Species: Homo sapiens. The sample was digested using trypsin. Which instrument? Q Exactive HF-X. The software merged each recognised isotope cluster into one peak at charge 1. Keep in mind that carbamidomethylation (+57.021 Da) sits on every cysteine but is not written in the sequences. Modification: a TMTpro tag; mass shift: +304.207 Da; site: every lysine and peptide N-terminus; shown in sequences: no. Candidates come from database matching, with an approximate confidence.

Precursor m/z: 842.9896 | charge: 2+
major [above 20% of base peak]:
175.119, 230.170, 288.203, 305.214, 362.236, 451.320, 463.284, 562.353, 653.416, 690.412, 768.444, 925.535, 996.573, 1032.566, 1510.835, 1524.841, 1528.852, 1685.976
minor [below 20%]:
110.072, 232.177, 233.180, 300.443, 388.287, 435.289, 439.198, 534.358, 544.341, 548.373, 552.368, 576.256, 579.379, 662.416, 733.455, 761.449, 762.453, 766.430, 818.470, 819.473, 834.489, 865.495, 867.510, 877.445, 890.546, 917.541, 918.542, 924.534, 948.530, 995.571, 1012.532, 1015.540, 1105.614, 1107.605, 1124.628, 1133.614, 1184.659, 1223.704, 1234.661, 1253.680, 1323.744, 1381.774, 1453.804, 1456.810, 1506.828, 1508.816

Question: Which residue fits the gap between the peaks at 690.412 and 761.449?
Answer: The gap is 71.037, which matches alanine (A), residue mass 71.037.

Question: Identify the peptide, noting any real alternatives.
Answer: GTVQAGVDTTK
P(correct): 0.99
Also possible: nothing close

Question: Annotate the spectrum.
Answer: {"whole tag": 305.214, "b1": 362.236, "a2": 435.289, "y1": 451.320, "b2": 463.284, "a3": 534.358, "b3-H2O": 544.341, "y2": 552.368, "b3": 562.353, "y3": 653.416, "a4": 662.416, "b4": 690.412, "a5": 733.455, "b5": 761.449, "y4": 768.444, "b6": 818.470, "y5": 867.510, "b7": 917.541, "y6": 924.534, "y7": 995.571, "b8-NH3": 1015.540, "b8": 1032.566, "y8-H2O": 1105.614, "b9": 1133.614, "b10": 1234.661, "y10": 1323.744}

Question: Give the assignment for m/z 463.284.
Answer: You are looking at b2 at m/z 463.284, which corresponds to the first 2 residues (GT), charge 1+.